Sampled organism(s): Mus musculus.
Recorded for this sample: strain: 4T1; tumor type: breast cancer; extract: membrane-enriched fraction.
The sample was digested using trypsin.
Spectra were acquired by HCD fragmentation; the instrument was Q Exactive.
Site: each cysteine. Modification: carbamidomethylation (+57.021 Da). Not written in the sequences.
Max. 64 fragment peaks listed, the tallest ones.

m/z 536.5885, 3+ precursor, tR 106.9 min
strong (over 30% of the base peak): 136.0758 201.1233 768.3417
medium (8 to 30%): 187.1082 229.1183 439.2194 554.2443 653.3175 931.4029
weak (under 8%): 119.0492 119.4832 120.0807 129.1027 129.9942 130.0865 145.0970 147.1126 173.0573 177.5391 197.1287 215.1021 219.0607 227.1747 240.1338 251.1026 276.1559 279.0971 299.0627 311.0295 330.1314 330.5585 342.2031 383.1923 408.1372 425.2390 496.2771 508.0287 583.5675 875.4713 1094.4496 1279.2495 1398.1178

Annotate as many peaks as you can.
y1 +K 147.1126, y2 +E 276.1559, y3 +Y 439.2194, y4 +D 554.2443, y5 +V 653.3175, y6 +D 768.3417, y7 +Y 931.4029, b2 +DL 229.1183, b3 +L 342.2031, y1-H2O 129.1027, y1-NH3 130.0865, b4-H2O 425.2390, b5-H2O 496.2771, a2 201.1233, int(DV-CO) 187.1082, int(DV) 215.1021, int(LL) 227.1747, int(YD-CO) 251.1026, int(YD) 279.0971, int(DVD) 330.1314, int(DYE) 408.1372, immonium Y 136.0758

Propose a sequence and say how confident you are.
DLLTAYYDVDYEK
Estimated confidence: confident, 99%
Other candidates: nothing close

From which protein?
Protein disulfide-isomerase A3 (Pdia3, P27773), residues 259 to 271.

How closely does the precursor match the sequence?
The calculated m/z comes out at 536.5874, for an error of +2.1 ppm.

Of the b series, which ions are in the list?
b2 and b3.

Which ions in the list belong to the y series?
y1, y2, y3, y4, y5, y6 and y7.